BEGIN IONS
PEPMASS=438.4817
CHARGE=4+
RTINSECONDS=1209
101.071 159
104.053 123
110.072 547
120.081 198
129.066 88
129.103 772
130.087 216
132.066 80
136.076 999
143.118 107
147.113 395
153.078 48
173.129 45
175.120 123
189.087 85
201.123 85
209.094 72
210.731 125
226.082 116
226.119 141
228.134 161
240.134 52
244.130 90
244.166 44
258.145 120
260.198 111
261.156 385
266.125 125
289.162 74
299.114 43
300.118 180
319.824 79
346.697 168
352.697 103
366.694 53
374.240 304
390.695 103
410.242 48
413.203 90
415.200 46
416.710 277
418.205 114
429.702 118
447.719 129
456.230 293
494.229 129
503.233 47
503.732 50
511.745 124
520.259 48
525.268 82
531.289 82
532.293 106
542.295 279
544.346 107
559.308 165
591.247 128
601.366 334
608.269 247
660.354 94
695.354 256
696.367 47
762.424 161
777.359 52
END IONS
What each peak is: 147.113 -> y1 +K | 261.156 -> y2 +N | 374.240 -> y3 +I | 244.166 -> y4++ +I | 544.346 -> y5 +G | 601.366 -> y6 +G | 266.125 -> b2 +HQ | 390.695 -> b7++ | 447.719 -> b8++ +N | 511.745 -> b9++ +Q | 129.103 -> y1-H2O | 130.087 -> y1-NH3 | 244.130 -> y2-NH3 | 503.233 -> b9-NH3++ | 228.134 -> int GGI | 101.071 -> imm. Q | 104.053 -> imm. M | 110.072 -> imm. H | 503.732 -> b9-NH3++ isotope
Rank 1: HQKPSAMNQQGGIINK 99%
Chemical formula: C73H123N25O23S | Matched intensity: 41% | Bond coverage: 10 of 15 | Protein: Large ribosomal subunit protein uL24 (rplX, Q18CG6) | Observed mass: 1749.898 Da

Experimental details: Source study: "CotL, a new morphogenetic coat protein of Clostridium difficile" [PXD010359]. Sample: Clostridioides difficile 630. Sample details: strain: 630; material: spores; extract: total spore proteins, urea 8 M. Digestion of the proteins employed trypsin. Recorded with HCD fragmentation (instrument: Q Exactive HF).